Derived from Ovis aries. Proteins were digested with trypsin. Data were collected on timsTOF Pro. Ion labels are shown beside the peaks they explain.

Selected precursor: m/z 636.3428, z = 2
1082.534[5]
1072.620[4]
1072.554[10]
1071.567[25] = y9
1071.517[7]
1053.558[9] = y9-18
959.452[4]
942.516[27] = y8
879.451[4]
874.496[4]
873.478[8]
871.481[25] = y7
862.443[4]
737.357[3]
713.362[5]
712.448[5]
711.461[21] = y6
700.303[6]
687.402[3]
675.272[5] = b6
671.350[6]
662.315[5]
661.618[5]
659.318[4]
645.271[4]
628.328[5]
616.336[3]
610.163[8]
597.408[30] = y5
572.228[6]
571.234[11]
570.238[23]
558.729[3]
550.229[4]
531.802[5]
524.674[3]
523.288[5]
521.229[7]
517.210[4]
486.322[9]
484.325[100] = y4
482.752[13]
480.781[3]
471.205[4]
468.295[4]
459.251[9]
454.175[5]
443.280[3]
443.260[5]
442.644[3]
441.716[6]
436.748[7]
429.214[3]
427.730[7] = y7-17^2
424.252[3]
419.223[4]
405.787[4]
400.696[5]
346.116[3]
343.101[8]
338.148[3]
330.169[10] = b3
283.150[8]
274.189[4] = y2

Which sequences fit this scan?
{"TVEAC(+57.02)NLPIVR": 0.99}

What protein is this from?
Kinesin-like protein (JEQ12_008705, A0A836A9J8), residues 841 to 851.

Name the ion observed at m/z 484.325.
What appears at m/z 484.325 is y4, namely the last 4 residues (PIVR), charge 1+.